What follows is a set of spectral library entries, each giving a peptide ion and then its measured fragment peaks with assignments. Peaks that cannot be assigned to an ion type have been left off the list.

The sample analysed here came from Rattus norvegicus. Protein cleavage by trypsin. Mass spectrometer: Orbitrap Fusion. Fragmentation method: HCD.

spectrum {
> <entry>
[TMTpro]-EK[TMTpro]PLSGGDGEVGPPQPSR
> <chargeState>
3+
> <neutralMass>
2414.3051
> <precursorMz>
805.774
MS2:
155.081,6 [internal GP]
175.119,27 [y1]
305.214,41 [cleaved tag]
323.171,13 [internal PPQ]
342.177,15 [y3-17]
359.203,34 [y3]
380.193,8 [internal GPPQ]
406.262,13 [a1]
433.783,45 [b2(2+)]
434.257,44 [b1]
482.310,7 [b3(2+)]
538.851,20 [b4(2+)]
582.367,14 [b5(2+)]
584.315,12 [y5]
639.389,6 [b7(2+)]
664.340,11 [y6-17]
681.367,38 [y6]
696.902,32 [b8(2+)]
721.362,8 [y7-17]
725.414,9 [b9(2+)]
738.389,49 [y7]
789.934,34 [b10(2+)]
799.771,5 [p-18(3+)]
837.457,37 [y8]
839.467,15 [b11(2+)]
866.557,8 [b2]
867.979,34 [b12(2+)]
966.499,5 [y9]
991.534,20 [y17(2+)]
1023.521,100 [y10]
1138.548,7 [y11]
1195.568,6 [y12]
1252.592,22 [y13]
1339.622,34 [y14]
1531.754,5 [y16-18]
1549.760,46 [y16]
}
ID confidence: 0.99

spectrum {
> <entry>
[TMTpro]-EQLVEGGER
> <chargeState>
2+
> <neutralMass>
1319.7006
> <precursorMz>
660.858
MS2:
157.108,3 [y1-18]
158.092,15 [y1-17]
175.119,75 [y1]
187.071,7 [internal EG]
214.155,3 [internal QL-28]
242.150,8 [internal QL]
244.093,5 [internal EGG]
287.135,8 [y2-17]
304.161,4 [y2]
305.214,17 [cleaved tag]
341.218,3 [internal QLV]
344.156,9 [y3-17]
361.183,5 [y3]
401.178,17 [y4-17]
406.262,11 [a1]
418.204,100 [y4]
434.257,37 [b1]
470.260,3 [internal QLVE]
529.234,3 [y5-18]
530.220,7 [y5-17]
534.321,4 [a2]
547.246,13 [y5]
562.315,31 [b2]
629.289,3 [y6-17]
646.315,14 [y6]
647.404,11 [a3]
651.852,8 [p-18(2+)]
652.346,5 [p-17(2+)]
675.399,45 [b3]
746.471,5 [a4]
759.399,12 [y7]
774.467,24 [b4]
869.447,7 [y8-18]
870.432,12 [y8-17]
875.519,2 [a5]
887.457,33 [y8]
903.511,15 [b5]
960.530,5 [b6]
1017.553,5 [b7]
}
ID confidence: 0.99

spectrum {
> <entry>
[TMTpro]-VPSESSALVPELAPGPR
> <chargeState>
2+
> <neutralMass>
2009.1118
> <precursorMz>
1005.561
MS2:
155.082,1 [internal PG]
175.119,4 [y1]
227.102,2 [internal PE]
255.145,2 [y2-17]
272.172,2 [y2]
296.124,1 [internal PSE-18]
305.214,32 [cleaved tag]
314.135,2 [internal PSE]
340.187,1 [internal PEL]
376.288,59 [a1]
401.166,3 [internal PSES]
404.283,100 [b1]
409.219,15 [y4-17]
411.224,2 [internal PELA]
426.246,12 [y4]
480.258,2 [y5-17]
488.197,1 [internal PSESS]
497.283,3 [y5]
559.236,2 [internal PSESSA]
588.367,2 [b3]
610.367,12 [y6]
689.414,1 [a4]
717.410,3 [b4]
804.443,1 [b5]
819.436,2 [y8-17]
836.462,20 [y8]
918.503,1 [y9-17]
935.530,6 [y9]
944.501,1 [b7-18]
962.511,5 [b7]
996.554,1 [p-18(2+)]
1048.613,4 [y10]
1075.594,3 [b8]
1119.650,4 [y11]
1174.663,6 [b9]
1206.684,3 [y12]
1293.717,7 [y13]
1422.750,1 [y14]
1423.759,2 [y14 isotope]
1509.787,2 [y15]
1588.837,2 [y16-18]
1606.841,48 [y16]
}
ID confidence: 0.99

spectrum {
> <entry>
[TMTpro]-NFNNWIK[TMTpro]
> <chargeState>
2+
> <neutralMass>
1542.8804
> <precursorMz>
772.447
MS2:
120.081,3 [F immonium]
159.092,14 [W immonium]
305.214,38 [cleaved tag]
376.161,4 [internal FNN]
391.262,8 [a1]
415.172,5 [internal NNW]
419.257,42 [b1]
451.320,100 [y1]
538.330,18 [a2]
562.241,3 [internal FNNW]
564.404,36 [y2]
566.325,17 [b2]
652.375,5 [a3]
680.368,26 [b3]
750.483,18 [y3]
763.934,13 [p-17(2+)]
766.417,9 [a4]
777.383,4 [b4-17]
794.411,51 [b4]
847.499,2 [y4-17]
864.526,14 [y4]
952.495,25 [a5]
963.465,8 [b5-17]
978.566,6 [y5]
980.490,38 [b5]
1076.546,7 [b6-17]
1093.574,21 [b6]
1125.637,7 [y6]
}
ID confidence: 0.98

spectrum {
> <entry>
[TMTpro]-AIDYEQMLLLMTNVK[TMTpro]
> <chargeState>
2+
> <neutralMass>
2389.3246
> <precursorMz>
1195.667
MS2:
305.214,48 [cleaved tag]
348.256,43 [a1]
376.252,100 [b1]
451.320,88 [y1]
489.335,76 [b2]
550.388,23 [y2]
604.362,82 [b3]
664.431,22 [y3]
765.478,32 [y4]
767.427,17 [b4]
896.468,34 [b5]
896.515,18 [y5]
1024.525,60 [b6]
1122.687,21 [y7]
1155.567,38 [b7]
1268.648,21 [b8]
1381.739,30 [b9]
}
ID confidence: 0.99